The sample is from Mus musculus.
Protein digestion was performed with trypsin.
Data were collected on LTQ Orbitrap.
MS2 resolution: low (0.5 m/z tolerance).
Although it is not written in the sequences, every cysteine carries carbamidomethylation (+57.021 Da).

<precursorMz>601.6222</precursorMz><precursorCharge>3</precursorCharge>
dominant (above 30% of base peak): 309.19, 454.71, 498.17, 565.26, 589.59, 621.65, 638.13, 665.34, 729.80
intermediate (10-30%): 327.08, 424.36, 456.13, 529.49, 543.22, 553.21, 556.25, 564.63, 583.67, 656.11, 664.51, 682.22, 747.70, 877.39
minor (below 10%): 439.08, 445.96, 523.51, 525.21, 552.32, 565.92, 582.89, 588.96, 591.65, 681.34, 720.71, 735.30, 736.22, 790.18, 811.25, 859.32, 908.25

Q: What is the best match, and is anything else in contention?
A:
1. ESQESLK(+6)SPEEEDQR(+6) (confidence 0.99)

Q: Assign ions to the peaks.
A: 309.19 y2, 327.08 b3-H2O, 439.08 b8-H2O²⁺, 454.71 y7²⁺, 456.13 b4-H2O, 498.17 y8²⁺, 543.22 b5-H2O, 552.32 b10-H2O²⁺, 553.21 y4, 556.25 y9-H2O²⁺, 565.26 y9²⁺, 621.65 y10²⁺, 665.34 y11²⁺, 681.34 b12-H2O²⁺, 682.22 y5, 729.80 y12²⁺, 747.70 b13²⁺, 811.25 y6, 877.39 b8-H2O, 908.25 y7

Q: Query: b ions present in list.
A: b13.

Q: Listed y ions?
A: y2, y4, y5, y6, y7, y8, y9, y10, y11 and y12.

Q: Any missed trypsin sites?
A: No missed cleavages.

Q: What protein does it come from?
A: Nestin (Nes, Q6P5H2), residues 812 to 826.